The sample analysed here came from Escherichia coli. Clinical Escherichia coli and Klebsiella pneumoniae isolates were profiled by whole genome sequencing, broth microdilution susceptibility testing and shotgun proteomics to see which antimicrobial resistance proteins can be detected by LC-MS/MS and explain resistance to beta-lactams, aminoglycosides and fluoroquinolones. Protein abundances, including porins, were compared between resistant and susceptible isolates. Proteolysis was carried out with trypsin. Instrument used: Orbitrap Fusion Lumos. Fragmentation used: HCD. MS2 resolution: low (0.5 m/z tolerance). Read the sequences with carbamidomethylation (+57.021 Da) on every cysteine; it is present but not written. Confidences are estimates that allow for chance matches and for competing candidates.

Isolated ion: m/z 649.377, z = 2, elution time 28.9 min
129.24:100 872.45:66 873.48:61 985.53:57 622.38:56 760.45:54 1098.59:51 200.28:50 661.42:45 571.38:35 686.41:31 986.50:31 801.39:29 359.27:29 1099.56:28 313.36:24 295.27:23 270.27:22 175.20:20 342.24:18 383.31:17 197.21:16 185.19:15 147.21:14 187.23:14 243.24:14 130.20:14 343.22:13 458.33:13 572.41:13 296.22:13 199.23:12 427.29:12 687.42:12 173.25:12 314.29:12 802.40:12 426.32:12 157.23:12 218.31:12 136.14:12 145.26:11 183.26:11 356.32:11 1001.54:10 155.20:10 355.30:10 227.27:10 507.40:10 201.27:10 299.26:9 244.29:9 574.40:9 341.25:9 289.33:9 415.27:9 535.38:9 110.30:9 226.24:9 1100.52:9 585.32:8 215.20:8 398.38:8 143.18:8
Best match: AKLLADDIVPSR - secure
Modifications: none | Chemical formula: C57H100N16O18 | Calculated mass: 1296.7402 Da | Intensity explained: 43% | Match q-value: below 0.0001 | Species: Escherichia coli | Precursor neutral mass: 1296.739 Da
Fragment ions:
175.20  y1
200.28  b2
295.27  b3-H2O
313.36  b3
341.25  y3-H2O
342.24  y3-NH3
359.27  y3
398.38  a4
426.32  b4
458.33  y4
571.38  y5
572.41  y5 iso1
686.41  y6
687.42  y6 iso1
801.39  y7
802.40  y7 iso1
872.45  y8
985.53  y9
986.50  y9 iso1
1098.59  y10
1099.56  y10 iso1